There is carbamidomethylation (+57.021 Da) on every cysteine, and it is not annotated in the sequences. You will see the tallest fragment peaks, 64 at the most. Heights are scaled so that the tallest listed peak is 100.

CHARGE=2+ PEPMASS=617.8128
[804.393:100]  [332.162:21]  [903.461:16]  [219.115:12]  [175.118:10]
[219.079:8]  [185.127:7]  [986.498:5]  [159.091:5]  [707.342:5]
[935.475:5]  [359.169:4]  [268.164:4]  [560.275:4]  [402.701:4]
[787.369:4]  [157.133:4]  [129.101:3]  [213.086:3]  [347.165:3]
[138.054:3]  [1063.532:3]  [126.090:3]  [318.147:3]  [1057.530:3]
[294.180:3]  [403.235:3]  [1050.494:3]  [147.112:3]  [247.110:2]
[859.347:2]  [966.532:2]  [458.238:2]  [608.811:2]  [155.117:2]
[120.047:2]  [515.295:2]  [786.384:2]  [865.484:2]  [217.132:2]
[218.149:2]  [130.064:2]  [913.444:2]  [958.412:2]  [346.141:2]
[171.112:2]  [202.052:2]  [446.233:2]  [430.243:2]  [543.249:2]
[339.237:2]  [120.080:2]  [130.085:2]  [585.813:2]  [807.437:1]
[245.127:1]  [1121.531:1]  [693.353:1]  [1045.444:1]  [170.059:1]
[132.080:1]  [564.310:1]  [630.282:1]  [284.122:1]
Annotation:
F immonium 120.08
a2 157.13
y1 175.12
b2 185.13
internal PF-CO 217.13
internal AM[Oxidation] 219.08
internal M[Oxidation]V-CO 219.12
internal PF 245.13
internal M[Oxidation]V 247.11
b3-CH4SO 268.16
internal AM[Oxidation]V 318.15
b3 332.16
y3 347.17
internal PFN 359.17
y7 2+ 402.70
y4 446.23
internal VPFN 458.24
y5-NH3 543.25
y5 560.28
parent-CH4SO 2+ 585.81
parent-H2O 2+ 608.81
internal PFNVGD 630.28
y6 707.34
y7-H2O 786.38
y7-NH3 787.37
y7 804.39
y8 903.46
y9-CH4SO 986.50
y9 1050.49
y10-CH4SO 1057.53
y10 1121.53
Hits:
- IAM[Oxidation]VPFNVGDR, very high, 99%
Monoisotopic mass: 1233.6176 Da | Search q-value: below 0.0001 | Protein match: Altronate dehydratase (Fjoh_4258, A5FBZ9) | Observed mass: 1233.611 Da | Stretches of unproven order: G9-D10

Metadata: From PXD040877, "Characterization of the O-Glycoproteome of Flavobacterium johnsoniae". Taxonomy: Flavobacterium johnsoniae UW101. Cleavage enzyme: trypsin. The data come from Orbitrap Fusion Lumos.